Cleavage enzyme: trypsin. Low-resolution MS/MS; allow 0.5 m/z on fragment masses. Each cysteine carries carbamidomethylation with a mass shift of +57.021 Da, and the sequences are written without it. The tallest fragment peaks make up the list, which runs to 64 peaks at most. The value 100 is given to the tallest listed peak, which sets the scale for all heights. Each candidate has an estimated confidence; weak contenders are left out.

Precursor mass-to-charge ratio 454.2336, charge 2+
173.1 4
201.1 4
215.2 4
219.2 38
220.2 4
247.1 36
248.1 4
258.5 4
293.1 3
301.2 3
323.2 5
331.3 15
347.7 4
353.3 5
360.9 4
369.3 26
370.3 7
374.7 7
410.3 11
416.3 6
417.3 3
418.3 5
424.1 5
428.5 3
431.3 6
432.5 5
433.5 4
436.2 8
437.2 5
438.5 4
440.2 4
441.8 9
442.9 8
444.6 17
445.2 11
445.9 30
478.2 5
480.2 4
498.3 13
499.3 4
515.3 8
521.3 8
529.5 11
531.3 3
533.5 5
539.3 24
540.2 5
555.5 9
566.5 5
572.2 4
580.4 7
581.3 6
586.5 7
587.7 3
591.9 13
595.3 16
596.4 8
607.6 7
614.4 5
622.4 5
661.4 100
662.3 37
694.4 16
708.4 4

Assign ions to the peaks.
369.3 y3, 498.3 y4, 661.4 y5, 331.3 y5^2, 247.1 b2, 410.3 b3, 539.3 b4, 521.3 b4-H2O, 219.2 a2, 445.2 p-H2O^2, 370.3 y3+i, 499.3 y4+i, 540.2 b4+i, 662.3 y5+i

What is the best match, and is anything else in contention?
FVYEPPR
Reliability: 85%
Competing matches: anything else, 15%

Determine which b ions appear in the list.
b2, b3 and b4.

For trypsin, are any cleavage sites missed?
None.